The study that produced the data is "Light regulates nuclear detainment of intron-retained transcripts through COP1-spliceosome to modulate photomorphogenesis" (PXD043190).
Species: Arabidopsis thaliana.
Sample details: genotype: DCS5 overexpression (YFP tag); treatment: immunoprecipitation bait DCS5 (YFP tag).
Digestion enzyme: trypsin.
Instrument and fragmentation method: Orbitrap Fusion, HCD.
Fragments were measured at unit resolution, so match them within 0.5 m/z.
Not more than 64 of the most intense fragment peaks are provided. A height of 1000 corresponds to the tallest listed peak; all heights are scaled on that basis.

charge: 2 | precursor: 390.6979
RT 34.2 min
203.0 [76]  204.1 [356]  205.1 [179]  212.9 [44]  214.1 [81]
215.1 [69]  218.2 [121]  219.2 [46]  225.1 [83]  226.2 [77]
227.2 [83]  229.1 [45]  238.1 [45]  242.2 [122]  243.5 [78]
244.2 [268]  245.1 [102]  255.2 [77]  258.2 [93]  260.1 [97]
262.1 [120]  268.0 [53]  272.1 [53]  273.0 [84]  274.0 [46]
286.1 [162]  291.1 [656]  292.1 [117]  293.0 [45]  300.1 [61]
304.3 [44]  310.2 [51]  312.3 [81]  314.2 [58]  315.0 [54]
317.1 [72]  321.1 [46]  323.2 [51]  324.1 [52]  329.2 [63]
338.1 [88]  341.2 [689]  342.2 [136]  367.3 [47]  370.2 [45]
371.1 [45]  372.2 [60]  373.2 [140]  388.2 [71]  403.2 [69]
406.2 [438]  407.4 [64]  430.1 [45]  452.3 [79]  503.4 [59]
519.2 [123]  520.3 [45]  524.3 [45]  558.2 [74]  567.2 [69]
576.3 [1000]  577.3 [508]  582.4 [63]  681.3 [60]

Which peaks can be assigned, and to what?
204.1 y2
291.1 y3
406.2 y4
519.2 y5
260.1 y5^2
576.3 y6
205.1 b2
262.1 b3
388.2 y4-H2O
244.2 b3-H2O
407.4 y4 iso1
520.3 y5 iso1
577.3 y6 iso1

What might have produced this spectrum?
GFGLDSGK (confidence 99%)